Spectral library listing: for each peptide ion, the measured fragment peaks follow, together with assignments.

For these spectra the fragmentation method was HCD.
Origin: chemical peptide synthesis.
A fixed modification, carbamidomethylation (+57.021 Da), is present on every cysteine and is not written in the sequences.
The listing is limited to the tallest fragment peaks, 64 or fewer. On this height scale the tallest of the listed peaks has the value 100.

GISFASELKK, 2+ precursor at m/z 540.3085
120.081 4 immonium F
129.103 5 y(1)-H2O
130.086 2 y(1)-NH3
136.076 2
143.082 2
143.118 66 a(2)
147.113 11 y(1)
171.113 37 b(2)
200.139 2
207.113 6 int(SF-CO)
213.123 2
233.165 2
235.108 3 int(SF)
240.134 4 b(3)-H2O
249.160 2
256.166 6
258.145 16 b(3)
261.159 3
275.208 5 y(2)
277.155 2
279.137 3
306.143 1 int(SFA)
345.156 1
359.208 3
363.167 2
375.239 2
377.219 2
387.203 6 b(4)-H2O
388.292 4 y(3)
403.234 3
411.740 8 y(7)^2
446.250 3 y(8)-H2O^2
448.257 3 a(5)
454.706 5
455.256 100 y(8)^2
458.240 1 b(5)-H2O
469.242 3
476.250 2 b(5)
491.220 2
511.800 5 y(9)^2
517.335 4 y(4)
522.298 2
522.791 10
531.304 20 precursor-H2O^2
578.253 11
604.367 19 y(5)
635.303 2
645.284 1
657.392 1 y(6)-H2O
674.314 2 b(7)-H2O
675.404 37 y(6)
677.321 12
692.326 2 b(7)
723.368 2
787.399 2 b(8)-H2O
803.417 3
805.407 3 b(8)
822.472 26 y(7)
824.391 10
852.411 4
891.496 3 y(8)-H2O
909.504 94 y(8)
933.502 2 b(9)
951.515 2
Reliability: 0.99

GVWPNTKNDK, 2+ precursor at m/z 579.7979
129.102 14 a(2)
130.086 2 y(1)-NH3
147.113 5 y(1)
157.097 6 b(2)
159.092 75 immonium W
175.119 2
187.086 9
216.098 2 int(NT)
244.093 3
262.141 2 y(2)
298.155 3
325.166 2 b(3)-H2O
343.176 13 b(3)
359.119 3
360.189 1 y(6)^2
376.184 3 y(3)
399.706 2 y(7)-H2O^2
408.714 29 y(7)^2
427.705 2
441.246 2 int(PNTK)
445.252 3
458.265 1
484.242 1
484.733 2
492.746 5 y(8)-H2O^2
493.242 23 y(8)-NH3^2
501.754 77 y(8)^2
504.277 2 y(4)
512.263 2
547.298 1
547.805 2
548.290 1
549.279 2
551.289 2 y(9)^2
551.785 2
552.278 2
556.801 5
558.292 2
559.308 4
561.265 1
561.791 2
562.283 5
570.273 2
570.795 6 precursor-H2O^2
571.299 15
571.791 12
605.326 3 y(5)
670.317 4 int(PNTKND)
687.405 2
688.339 2
702.347 1 y(6)-NH3
715.357 2
719.368 6 y(6)
798.408 5 y(7)-H2O
799.398 5 y(7)-NH3
800.488 1
816.421 100 y(7)
856.408 1
915.520 2
985.487 1
1002.501 11 y(8)
1012.467 2
1013.490 1
1030.503 1
Reliability: 0.99

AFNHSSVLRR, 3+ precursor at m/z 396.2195
110.071 5 immonium H
112.087 1 immonium R-NH3
120.081 29 immonium F
129.102 7
130.086 2
147.113 2
171.149 1
175.119 10 y(1)
191.118 39 a(2)
219.113 10 b(2)
224.115 1 int(NH-CO)
235.083 2
252.109 5 int(NH)
262.118 3 int(FN)
285.503 6 y(7)^3
306.164 1
311.839 1
312.167 6
315.706 2 y(5)^2
317.842 4
323.518 13 y(8)^3
359.222 20 y(6)^2
360.861 3
366.536 2
366.865 12
372.540 25 y(9)^3
374.877 6
375.869 1
376.199 1
384.541 3
390.217 3 precursor-H2O^3
390.545 14 precursor-NH3^3
418.746 4 y(7)-H2O^2
419.240 5 y(7)-NH3^2
427.277 2 y(3)-NH3
427.751 37 y(7)^2
432.743 2
442.219 1
450.230 1
458.739 2
463.740 2
467.254 3
467.749 9
475.769 4 y(8)-H2O^2
476.260 21 y(8)-NH3^2
479.248 1
480.275 2
484.773 100 y(8)^2
490.261 1
494.757 2
506.771 1 b(9)^2
515.773 1
520.281 1
537.306 1
540.782 1
541.281 1
549.794 7 y(9)-NH3^2
558.307 26 y(9)^2
563.792 3
613.376 1 y(5)-NH3
630.404 1 y(5)
700.411 2 y(6)-NH3
717.439 2 y(6)
794.426 2
Reliability: 0.99